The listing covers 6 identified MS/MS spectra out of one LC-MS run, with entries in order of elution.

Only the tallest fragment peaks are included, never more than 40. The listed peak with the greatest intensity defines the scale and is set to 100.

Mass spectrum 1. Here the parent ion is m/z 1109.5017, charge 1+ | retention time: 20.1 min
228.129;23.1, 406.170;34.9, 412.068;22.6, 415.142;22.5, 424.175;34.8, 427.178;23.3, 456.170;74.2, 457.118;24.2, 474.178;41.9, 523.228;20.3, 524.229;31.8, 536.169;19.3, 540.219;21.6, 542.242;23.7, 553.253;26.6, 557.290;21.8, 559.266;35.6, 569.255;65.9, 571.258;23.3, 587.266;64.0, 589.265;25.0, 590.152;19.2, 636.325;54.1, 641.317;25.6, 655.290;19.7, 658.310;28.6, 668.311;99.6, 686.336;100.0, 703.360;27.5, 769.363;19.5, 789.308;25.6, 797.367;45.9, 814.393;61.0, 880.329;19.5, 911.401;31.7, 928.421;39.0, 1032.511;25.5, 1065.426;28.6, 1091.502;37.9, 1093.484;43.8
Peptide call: EENTLVQNY
P(correct): 99%
Modifications: none | Share of listed intensity explained: 60% | Precursor neutral mass: 1108.494 Da
Assigned peaks:
- b6, 686.336
- b6-H2O, 668.311
- b4-H2O, 456.170
- b5-H2O, 569.255
- b5, 587.266
- b7, 814.393
- y5, 636.325
- b7-NH3, 797.367
- b4, 474.178
- b8, 928.421
- precursor-H2O, 1091.502
- a5, 559.266
- y3-H2O, 406.170
- y3, 424.175
- b8-NH3, 911.401
- int. VQ, 228.129
- y4, 523.228

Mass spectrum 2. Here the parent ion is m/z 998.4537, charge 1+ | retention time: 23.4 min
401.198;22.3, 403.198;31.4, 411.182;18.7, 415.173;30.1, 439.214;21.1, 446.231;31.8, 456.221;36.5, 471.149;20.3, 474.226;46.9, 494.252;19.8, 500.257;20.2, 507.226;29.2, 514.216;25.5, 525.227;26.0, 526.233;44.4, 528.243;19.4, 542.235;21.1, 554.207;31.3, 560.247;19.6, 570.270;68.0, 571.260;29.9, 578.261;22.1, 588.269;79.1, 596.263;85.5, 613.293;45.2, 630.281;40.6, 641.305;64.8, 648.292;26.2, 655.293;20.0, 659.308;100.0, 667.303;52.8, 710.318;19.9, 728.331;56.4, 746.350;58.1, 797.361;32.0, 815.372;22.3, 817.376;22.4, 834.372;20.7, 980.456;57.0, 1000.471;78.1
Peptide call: MTVAAGGASSF
P(correct): 99%
Modifications: none | Share of listed intensity explained: 56% | Precursor neutral mass: 997.446 Da
Assigned peaks:
- b8, 659.308
- y7, 596.263
- b7, 588.269
- b7-H2O, 570.270
- b8-H2O, 641.305
- b9, 746.350
- precursor-H2O, 980.456
- b9-H2O, 728.331
- y8, 667.303
- b5, 474.226
- b5-H2O, 456.221
- b4, 403.198
- y6-H2O, 507.226
- y6, 525.227
- b10-H2O, 815.372
- y7-H2O, 578.261
- y4, 411.182

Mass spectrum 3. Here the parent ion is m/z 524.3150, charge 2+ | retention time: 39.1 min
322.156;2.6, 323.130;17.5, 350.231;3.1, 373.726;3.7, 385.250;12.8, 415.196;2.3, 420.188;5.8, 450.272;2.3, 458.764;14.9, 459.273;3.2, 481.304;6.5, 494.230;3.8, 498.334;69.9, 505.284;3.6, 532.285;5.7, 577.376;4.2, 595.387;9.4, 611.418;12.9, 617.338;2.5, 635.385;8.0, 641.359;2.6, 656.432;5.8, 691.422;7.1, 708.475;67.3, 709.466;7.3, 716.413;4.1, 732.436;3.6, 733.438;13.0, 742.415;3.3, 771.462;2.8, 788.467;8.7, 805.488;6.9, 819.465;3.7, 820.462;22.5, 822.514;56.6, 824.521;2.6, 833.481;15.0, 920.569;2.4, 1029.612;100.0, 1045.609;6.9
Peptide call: LELGHLPRL
P(correct): 99%
Modifications: none | Share of listed intensity explained: 26% | Precursor neutral mass: 1046.615 Da
Assigned peaks:
- y4, 498.334
- b8(2+), 458.764
- y3, 385.250
- y7-NH3, 788.467
- y5, 635.385
- y7, 805.488
- y4-NH3, 481.304
- b5-H2O, 532.285
- b7-H2O, 742.415
- b8(2+)+i, 459.273

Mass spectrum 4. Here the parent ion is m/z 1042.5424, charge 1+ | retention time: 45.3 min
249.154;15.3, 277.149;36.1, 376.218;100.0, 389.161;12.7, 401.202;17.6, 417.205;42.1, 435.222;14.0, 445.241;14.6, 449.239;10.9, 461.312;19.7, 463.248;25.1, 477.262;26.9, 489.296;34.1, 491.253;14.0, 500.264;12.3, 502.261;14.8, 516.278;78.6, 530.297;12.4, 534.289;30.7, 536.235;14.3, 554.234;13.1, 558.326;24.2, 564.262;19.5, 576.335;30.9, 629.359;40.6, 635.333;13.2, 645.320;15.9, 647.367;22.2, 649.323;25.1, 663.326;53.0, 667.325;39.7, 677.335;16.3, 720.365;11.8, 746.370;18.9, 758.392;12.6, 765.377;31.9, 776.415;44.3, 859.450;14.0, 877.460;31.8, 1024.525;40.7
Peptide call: IYVISAETF
P(correct): 99%
Modifications: none | Share of listed intensity explained: 58% | Precursor neutral mass: 1041.535 Da
Assigned peaks:
- b3, 376.218
- b7, 776.415
- precursor-H2O, 1024.525
- b6-H2O, 629.359
- y6, 667.325
- b2, 277.149
- b4, 489.296
- b8, 877.460
- b5, 576.335
- int. YVIS, 463.248
- y6-H2O, 649.323
- b5-H2O, 558.326
- b6, 647.367
- a4, 461.312
- int. ISAE, 401.202
- a2, 249.154
- y5-H2O, 536.235
- b8-H2O, 859.450
- y5, 554.234
- int. SAET, 389.161
- b7-H2O, 758.392

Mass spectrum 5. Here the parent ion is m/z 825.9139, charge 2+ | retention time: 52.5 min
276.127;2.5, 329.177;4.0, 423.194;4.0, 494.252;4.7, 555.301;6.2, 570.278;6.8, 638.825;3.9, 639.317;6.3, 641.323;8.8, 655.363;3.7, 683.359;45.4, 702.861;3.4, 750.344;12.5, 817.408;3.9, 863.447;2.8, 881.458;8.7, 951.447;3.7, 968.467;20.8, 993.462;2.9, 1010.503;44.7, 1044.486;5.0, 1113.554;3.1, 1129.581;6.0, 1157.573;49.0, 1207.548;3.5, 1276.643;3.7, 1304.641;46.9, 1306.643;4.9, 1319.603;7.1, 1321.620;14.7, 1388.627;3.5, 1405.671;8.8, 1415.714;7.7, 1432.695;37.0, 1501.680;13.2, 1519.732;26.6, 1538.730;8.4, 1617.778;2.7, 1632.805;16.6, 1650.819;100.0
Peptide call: LPRGMQPTEFFQSL
P(correct): 99%
Modifications: none | Share of listed intensity explained: 80% | Precursor neutral mass: 1649.813 Da
Assigned peaks:
- precursor, 1650.819
- b10, 1157.573
- b11, 1304.641
- b6, 683.359
- b9, 1010.503
- b12, 1432.695
- b13, 1519.732
- y8, 968.467
- int. PTEFFQ, 750.344
- y5, 641.323
- b8, 881.458
- b10-H2O(2+), 570.278
- b5, 555.301
- a10, 1129.581
- y4, 494.252
- y3-H2O, 329.177
- int. FFQ, 423.194
- precursor-NH3(2+), 817.408
- a6, 655.363
- a11, 1276.643
- y8-NH3, 951.447
- b9-NH3, 993.462
- b8-H2O, 863.447

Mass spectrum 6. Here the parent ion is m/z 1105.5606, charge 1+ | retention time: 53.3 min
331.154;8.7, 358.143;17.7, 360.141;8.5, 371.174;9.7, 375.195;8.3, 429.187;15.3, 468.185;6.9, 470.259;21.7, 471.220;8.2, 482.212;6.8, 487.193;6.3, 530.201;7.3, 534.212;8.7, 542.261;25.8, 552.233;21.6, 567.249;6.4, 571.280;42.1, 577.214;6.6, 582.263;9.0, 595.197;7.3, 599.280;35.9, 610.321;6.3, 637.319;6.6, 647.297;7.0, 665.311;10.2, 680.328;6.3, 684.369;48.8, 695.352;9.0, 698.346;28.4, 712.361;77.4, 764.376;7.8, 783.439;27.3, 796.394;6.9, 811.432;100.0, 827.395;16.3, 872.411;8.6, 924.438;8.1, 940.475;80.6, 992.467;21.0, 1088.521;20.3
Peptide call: LPMEAGLVEF
P(correct): 99%
Modifications: none | Share of listed intensity explained: 65% | Precursor neutral mass: 1104.553 Da
Assigned peaks:
- b8, 811.432
- b9, 940.475
- b7, 712.361
- a7, 684.369
- a6, 571.280
- b6, 599.280
- a8, 783.439
- b5, 542.261
- y9, 992.467
- precursor-NH3, 1088.521
- int. PME, 358.143
- b4, 471.220
- y7, 764.376

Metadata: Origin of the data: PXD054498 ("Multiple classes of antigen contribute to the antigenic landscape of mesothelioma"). Sample from Homo sapiens. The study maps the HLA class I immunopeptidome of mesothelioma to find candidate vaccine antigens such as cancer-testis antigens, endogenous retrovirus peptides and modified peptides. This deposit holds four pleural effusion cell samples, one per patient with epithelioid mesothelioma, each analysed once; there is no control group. Recorded for this sample: material: pleural effusion cells; clinical group: epithelioid malignant pleural mesothelioma; extract: HLA class I peptides (W6/32 immunoprecipitation). The peptides were measured without protease digestion. Data acquired on Bruker Daltonics timsTOF series.